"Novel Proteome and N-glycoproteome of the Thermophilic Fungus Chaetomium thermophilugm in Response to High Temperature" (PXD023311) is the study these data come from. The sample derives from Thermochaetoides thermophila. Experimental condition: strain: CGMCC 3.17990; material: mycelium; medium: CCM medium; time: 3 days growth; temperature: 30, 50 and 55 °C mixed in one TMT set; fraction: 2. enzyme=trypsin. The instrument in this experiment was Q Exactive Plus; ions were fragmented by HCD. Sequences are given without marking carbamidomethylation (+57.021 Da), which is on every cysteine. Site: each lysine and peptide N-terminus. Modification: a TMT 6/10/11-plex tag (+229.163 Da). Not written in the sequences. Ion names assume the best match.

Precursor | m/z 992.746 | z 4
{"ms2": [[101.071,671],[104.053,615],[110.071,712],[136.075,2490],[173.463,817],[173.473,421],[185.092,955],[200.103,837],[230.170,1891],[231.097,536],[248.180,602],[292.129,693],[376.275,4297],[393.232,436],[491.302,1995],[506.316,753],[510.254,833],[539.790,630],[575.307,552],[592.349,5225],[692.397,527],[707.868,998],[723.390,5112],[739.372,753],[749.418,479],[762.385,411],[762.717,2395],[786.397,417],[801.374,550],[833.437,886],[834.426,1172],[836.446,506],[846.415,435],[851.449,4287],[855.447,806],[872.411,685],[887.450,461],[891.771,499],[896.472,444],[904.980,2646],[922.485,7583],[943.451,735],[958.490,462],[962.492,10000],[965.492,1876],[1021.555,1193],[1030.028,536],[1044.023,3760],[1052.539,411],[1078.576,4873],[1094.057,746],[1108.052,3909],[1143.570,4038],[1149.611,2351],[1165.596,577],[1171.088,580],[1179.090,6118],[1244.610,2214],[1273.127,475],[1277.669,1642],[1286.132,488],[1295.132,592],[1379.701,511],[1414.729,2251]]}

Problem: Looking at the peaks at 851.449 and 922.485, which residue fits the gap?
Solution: A difference of 71.036 is observed; it matches alanine (A), residue mass 71.037.

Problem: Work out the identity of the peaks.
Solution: 962.492 b15(2+), 922.485 y6, 1179.090 b19(2+), 592.349 y3, 723.390 y4, 1078.576 b7, 376.275 y1, 851.449 y5, 1143.570 b18(2+), 1108.052 b17(2+), 1044.023 b16(2+), 904.980 b14(2+), 136.075 Y immonium, 1149.611 b8, 1414.729 b10, 1244.610 b20(2+), 491.302 y2, 230.170 tag ion, 965.492 b6, 1277.669 b9, 1021.555 y7, 834.426 y5-17, 707.868 b10(2+), 833.437 y5-18, 200.103 int(AQ), 510.254 int(PPTVD), 855.447 b13(2+), 506.316 b2, 110.071 H immonium, 292.129 int(YQ), 101.071 Q immonium, 539.790 y8(2+), 104.053 M immonium, 1295.132 b21(2+), 575.307 y9(2+), 231.097 int(TE), 692.397 b3, 1379.701 y11, 836.446 b5, 1286.132 b21-18(2+), 749.418 b4, 896.472 b14-17(2+), 393.232 b1

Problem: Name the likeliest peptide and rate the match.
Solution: YLWGSEIAQHPPTVDYQAAMTTEAGVAQMTDK
P(correct): 99%
Close rivals: none